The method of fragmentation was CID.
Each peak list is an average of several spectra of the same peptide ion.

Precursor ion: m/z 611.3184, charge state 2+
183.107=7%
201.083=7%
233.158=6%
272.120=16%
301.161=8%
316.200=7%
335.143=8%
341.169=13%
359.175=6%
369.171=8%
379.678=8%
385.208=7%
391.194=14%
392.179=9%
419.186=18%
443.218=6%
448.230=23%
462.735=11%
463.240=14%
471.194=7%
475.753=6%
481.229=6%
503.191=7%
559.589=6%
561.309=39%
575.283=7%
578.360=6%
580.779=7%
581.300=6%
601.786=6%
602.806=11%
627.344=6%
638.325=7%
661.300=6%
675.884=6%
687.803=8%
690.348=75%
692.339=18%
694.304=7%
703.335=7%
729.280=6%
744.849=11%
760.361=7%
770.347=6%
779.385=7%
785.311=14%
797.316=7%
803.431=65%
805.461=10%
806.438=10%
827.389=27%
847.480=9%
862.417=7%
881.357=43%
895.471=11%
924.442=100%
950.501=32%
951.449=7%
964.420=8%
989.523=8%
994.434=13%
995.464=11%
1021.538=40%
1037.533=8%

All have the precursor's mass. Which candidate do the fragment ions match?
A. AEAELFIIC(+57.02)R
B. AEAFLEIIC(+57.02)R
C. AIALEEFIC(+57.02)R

Final answer: B, AEAFLEIIC(+57.02)R. Counting the matched b and y ions gives 9 for A, 12 for B and 4 for C.

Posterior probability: 99%
Ions assigned:
m/z 201.08: b2
m/z 272.12: b3
m/z 335.14: y2
m/z 391.19: a4
m/z 419.19: b4
m/z 448.23: y3
m/z 475.75: y7++
m/z 561.31: y4
m/z 661.30: b6
m/z 690.35: y5
m/z 803.43: y6
m/z 950.50: y7
m/z 1021.54: y8